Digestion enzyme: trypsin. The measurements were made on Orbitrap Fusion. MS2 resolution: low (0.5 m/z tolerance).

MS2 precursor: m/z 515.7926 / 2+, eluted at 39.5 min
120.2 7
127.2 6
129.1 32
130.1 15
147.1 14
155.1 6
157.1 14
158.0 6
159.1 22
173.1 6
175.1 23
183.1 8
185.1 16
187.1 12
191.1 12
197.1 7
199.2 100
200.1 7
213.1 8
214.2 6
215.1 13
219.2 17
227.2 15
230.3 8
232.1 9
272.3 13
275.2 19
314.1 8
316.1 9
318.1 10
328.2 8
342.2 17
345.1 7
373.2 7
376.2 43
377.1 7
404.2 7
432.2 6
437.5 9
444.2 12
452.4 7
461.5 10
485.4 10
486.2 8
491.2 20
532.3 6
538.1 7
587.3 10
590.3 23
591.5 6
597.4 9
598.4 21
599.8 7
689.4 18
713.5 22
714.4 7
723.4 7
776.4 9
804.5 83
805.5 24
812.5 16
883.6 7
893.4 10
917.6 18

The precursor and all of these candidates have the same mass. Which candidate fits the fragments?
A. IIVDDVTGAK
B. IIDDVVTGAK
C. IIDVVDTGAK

Answer: C
b and y ion matches: 7 for A, 9 for B and 11 for C.

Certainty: 99%
What each peak is: 129.1: y1-H2O; 147.1: y1; 199.2: a2; 227.2: b2; 275.2: y3; 342.2: b3; 376.2: y4; 377.1: y4+i; 491.2: y5; 590.3: y6; 591.5: y6+i; 689.4: y7; 804.5: y8; 805.5: y8+i; 917.6: y9